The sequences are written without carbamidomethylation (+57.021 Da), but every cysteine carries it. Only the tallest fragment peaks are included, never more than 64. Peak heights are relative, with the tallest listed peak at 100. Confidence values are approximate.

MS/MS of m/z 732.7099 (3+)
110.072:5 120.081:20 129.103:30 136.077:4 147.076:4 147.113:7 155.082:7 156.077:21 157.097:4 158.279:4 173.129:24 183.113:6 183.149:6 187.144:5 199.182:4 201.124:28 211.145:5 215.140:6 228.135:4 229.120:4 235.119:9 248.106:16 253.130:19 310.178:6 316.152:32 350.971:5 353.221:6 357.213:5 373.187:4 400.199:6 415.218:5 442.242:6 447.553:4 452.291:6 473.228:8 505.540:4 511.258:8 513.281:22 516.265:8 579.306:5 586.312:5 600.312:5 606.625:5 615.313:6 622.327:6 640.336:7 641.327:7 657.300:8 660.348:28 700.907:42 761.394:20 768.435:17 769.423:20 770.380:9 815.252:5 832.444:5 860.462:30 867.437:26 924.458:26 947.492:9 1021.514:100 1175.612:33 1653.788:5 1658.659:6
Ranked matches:
- AGNKAAFTVSLDPGPLEQFPH, probability 99%
Theoretical neutral mass: 2195.1011 Da
Mass error: +3.1 ppm
Matched intensity: 66%
From protein: mRNA turnover protein 4 homolog (MRTO4, Q9UKD2)
Measured neutral mass: 2195.108 Da
Order taken from the database: A1-A5, L11-D12, E17-Q18
Interpreted peaks: 156.077 y1, 253.130 y2, 400.199 y3, 657.300 y5, 770.380 y6, 867.437 y7, 924.458 y8, 1021.514 y9, 511.258 y9^2, 442.242 b5, 513.281 b6, 660.348 b7, 761.394 b8, 860.462 b9, 947.492 b10, 1175.612 b12, 235.119 y2-H2O, 579.306 b12-H2O^2, 155.082 internal-PG, 173.129 internal-TV-CO, 183.113 internal-TV-H2O, 183.149 internal-PL-CO, 201.124 internal-TV, 211.145 internal-PL, 229.120 internal-LD, 316.152 internal-SLD, 373.187 internal-QFP, 415.218 internal-VSLD, 615.313 internal-PLEQF, 110.072 H immonium, 120.081 F immonium

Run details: The origin of the sample is Homo sapiens. Which fragmentation method? HCD.